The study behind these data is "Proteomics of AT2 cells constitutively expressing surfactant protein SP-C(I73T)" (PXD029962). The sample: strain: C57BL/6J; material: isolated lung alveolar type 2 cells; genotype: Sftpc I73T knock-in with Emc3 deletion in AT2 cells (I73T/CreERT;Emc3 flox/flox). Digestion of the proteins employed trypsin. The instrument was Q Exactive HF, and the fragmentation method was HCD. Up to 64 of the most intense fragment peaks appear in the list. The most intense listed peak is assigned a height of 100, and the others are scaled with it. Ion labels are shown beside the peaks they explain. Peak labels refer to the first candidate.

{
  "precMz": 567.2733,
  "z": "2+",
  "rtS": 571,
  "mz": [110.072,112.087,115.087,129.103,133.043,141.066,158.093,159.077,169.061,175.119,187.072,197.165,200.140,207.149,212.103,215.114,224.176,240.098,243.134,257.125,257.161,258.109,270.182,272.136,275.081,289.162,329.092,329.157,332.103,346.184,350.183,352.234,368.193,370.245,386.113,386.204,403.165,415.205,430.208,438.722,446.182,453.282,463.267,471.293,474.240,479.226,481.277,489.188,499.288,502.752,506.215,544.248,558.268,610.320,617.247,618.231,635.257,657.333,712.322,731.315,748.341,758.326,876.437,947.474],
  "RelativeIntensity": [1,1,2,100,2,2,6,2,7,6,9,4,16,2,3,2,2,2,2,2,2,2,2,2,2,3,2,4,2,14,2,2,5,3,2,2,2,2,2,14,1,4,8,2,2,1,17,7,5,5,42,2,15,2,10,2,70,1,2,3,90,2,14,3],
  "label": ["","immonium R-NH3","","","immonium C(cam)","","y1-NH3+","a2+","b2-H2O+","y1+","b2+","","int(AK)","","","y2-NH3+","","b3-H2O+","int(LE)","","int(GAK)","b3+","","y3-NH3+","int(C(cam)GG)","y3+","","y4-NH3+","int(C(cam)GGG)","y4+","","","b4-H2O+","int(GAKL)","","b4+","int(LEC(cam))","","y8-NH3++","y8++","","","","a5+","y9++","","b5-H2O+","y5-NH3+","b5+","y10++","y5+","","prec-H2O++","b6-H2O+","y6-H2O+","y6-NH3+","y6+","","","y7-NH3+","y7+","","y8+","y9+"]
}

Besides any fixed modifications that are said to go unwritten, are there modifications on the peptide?
Yes. Modification entry: carbamidomethylation on C7.

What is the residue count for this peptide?
Peptide length = 11 residues.

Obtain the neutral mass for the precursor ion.
Taking the proton mass 1.00728 off the m/z and then multiplying by 2 gives 1132.532 Da.

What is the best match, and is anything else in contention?
EGAKLEC(cam)GGGR
P(correct): 99%

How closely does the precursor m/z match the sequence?
The deviation from the calculated m/z of 567.2720 is +2.2 ppm.